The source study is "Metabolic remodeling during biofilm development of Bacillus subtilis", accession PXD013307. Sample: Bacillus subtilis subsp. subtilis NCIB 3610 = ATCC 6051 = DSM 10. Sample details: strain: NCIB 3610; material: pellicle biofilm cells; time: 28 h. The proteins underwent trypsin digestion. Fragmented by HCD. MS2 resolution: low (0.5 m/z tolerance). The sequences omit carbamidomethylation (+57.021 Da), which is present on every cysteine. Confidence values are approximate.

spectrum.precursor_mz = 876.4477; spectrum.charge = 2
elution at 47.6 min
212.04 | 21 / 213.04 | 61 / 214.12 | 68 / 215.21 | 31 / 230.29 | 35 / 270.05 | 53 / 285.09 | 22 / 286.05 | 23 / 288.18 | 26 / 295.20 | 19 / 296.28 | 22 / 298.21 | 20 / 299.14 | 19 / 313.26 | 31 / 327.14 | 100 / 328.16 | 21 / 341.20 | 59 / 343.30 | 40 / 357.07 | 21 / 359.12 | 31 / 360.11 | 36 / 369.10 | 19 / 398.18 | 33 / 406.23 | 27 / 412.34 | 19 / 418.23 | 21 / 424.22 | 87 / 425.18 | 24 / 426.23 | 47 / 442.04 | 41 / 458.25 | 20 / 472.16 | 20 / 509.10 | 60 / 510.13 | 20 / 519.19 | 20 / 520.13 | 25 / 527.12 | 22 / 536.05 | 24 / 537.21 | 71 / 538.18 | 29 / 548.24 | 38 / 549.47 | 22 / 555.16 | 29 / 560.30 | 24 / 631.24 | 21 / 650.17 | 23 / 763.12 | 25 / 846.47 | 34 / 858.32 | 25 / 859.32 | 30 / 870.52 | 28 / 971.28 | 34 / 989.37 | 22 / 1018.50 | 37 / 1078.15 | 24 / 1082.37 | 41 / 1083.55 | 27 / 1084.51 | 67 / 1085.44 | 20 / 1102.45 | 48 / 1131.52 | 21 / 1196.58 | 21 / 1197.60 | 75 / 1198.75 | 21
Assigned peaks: y2 at 288.18; y4 at 548.24; y10 at 1082.37; b2 at 214.12; b3 at 327.14; b4 at 426.23; y2-H2O at 270.05; y5-H2O at 631.24; a4 at 398.18; y10 iso1 at 1083.55
Putative peptide: NVIVMIGDGM[Oxidation]GTPYIR
Assignment confidence: 75%
Not ruled out: NVIVM[Oxidation]IGDGMGTPYIR 15%
These differ only in where the modification sits.
Protein: Alkaline phosphatase 4 (phoA, P19406) | Protein positions: 51-66 | Organism: Bacillus subtilis